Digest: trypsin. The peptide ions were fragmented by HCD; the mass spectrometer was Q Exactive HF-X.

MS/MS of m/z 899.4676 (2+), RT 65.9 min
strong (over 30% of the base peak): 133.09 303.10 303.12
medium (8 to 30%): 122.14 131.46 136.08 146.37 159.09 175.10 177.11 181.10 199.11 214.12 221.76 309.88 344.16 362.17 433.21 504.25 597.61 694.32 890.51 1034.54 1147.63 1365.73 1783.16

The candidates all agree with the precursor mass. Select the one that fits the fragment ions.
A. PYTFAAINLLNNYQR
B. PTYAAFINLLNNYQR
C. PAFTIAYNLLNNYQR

PTYAAFINLLNNYQR, choice B. Number of matched b and y ions: 4 for A, 8 for B and 2 for C.

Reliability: high
Marked peaks:
694.32,y5
1034.54,y8
1147.63,y9
1365.73,y11
199.11,b2
362.17,b3
433.21,b4
504.25,b5
181.10,b2-H2O
344.16,b3-H2O
136.08,immonium Y